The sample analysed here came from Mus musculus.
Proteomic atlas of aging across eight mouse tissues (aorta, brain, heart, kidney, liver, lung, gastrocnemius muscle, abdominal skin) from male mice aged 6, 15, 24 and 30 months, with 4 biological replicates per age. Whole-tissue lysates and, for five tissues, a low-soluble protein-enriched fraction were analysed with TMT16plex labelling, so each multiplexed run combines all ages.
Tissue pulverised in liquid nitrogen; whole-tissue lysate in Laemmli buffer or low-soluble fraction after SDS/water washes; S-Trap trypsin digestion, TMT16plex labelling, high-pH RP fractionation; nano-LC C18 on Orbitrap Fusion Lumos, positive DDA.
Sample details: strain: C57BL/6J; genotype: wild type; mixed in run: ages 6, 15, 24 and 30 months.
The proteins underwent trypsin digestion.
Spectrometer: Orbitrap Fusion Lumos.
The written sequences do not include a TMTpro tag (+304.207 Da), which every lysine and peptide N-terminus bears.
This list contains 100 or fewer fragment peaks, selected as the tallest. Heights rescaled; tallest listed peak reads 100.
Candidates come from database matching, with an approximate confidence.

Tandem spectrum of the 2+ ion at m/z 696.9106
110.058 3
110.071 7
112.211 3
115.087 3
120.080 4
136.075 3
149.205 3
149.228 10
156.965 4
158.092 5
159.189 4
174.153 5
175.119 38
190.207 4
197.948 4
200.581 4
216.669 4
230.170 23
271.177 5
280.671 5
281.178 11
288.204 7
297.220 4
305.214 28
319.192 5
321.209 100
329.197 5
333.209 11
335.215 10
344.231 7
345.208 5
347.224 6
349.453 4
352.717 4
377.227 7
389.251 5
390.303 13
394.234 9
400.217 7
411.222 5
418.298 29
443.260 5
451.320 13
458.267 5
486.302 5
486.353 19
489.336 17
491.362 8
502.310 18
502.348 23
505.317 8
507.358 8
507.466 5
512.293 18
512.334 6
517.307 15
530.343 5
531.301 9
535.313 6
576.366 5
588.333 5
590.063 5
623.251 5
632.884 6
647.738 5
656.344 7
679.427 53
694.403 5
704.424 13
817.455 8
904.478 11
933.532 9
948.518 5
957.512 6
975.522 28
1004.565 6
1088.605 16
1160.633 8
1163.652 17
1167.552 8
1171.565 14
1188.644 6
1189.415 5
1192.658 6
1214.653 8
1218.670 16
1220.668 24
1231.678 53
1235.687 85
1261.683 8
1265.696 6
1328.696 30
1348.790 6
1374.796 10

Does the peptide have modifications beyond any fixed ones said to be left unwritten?
None.

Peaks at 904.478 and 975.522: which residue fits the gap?
Spacing 71.044 -> alanine (A), residue mass 71.037.

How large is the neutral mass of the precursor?
1391.807 Da, the result of (m/z minus 1.00728) times 2.

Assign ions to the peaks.
175.119 [y1 +R]; 288.204 [y2 +L]; 389.251 [y3 +T]; 817.455 [y7]; 904.478 [y8 +S]; 975.522 [y9 +A]; 418.298 [b1 +L]; 489.336 [b2 +A]; 576.366 [b3 +S]; 704.424 [b4 +Q]; 933.532 [b6 +TQ]; 1004.565 [b7 +A]; 158.092 [y1-17]; 271.177 [y2-17]; 443.260 [y4-17]; 957.512 [y9-18]; 390.303 [a1]; 305.214 [whole tag]

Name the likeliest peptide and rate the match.
LASQTQATLR
Assignment confidence: firm, 99%

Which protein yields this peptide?
Laminin subunit gamma-3 (Lamc3, Q9R0B6), residues 1437 to 1446.